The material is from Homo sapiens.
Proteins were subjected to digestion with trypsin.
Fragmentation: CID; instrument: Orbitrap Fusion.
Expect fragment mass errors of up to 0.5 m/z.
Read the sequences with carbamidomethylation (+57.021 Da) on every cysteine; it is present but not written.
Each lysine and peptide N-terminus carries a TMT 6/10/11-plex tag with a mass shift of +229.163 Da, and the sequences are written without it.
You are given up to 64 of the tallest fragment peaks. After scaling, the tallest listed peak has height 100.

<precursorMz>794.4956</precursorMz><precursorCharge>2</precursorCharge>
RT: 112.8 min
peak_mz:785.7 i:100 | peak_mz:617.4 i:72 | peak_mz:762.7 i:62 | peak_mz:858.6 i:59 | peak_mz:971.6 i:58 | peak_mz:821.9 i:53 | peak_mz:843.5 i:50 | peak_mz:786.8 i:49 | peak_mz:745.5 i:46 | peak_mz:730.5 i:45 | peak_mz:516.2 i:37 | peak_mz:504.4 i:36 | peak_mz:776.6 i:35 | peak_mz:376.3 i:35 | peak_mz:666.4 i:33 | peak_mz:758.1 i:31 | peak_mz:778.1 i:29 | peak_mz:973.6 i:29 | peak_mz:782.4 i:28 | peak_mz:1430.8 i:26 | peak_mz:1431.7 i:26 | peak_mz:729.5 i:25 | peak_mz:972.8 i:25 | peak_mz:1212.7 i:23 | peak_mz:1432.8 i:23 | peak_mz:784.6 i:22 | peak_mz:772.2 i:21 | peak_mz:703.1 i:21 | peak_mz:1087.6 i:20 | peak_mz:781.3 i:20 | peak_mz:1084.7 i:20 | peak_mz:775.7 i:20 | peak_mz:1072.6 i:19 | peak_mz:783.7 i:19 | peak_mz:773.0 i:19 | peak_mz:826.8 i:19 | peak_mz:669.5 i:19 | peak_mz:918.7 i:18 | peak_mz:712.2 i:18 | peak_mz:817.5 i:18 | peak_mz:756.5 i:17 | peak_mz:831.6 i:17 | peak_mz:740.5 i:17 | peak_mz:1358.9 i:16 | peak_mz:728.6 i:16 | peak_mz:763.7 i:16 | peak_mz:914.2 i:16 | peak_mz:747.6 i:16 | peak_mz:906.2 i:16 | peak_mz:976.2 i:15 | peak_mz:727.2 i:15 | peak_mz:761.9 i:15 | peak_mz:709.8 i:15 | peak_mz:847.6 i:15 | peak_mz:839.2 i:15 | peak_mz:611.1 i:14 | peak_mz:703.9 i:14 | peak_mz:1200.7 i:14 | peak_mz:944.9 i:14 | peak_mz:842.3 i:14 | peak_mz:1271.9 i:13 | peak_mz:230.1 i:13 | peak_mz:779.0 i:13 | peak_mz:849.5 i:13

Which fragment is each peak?
y1: 376.3
y2: 504.4
y3: 617.4
y4: 745.5
y5: 858.6
y7: 1072.6
y8: 1200.7
y9: 1271.9
b3: 516.2
b5: 730.5
b6: 843.5
b8: 1084.7
b9: 1212.7
y6 or b7: 971.6
parent-H2O^2: 785.7

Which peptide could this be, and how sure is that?
SAQTILQLQK
P(correct): 99%
Other possibilities: none found